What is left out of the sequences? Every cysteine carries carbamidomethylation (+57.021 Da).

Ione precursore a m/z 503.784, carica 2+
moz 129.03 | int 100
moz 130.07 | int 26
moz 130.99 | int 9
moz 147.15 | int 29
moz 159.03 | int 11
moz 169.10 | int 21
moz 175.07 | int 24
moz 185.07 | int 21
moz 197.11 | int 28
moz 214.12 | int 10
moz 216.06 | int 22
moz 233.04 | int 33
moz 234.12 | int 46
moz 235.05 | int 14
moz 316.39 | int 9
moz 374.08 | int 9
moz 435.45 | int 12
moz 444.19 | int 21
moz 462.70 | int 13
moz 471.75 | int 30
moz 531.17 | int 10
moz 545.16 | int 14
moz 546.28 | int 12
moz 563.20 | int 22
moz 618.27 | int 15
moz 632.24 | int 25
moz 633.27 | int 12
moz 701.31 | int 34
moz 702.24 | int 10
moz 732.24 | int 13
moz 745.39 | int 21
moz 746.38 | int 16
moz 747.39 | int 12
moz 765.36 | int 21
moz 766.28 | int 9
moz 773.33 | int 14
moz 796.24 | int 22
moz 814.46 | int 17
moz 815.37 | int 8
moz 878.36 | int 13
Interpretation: no peptide assigned

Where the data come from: The specimen is from Homo sapiens. Recorded for this sample: strain: HEK293 Flp-In T-REx; material: cells; extract: streptavidin pulldown (BioID). Measured on Orbitrap Fusion. The fragment scans are low resolution (about ±0.5 m/z).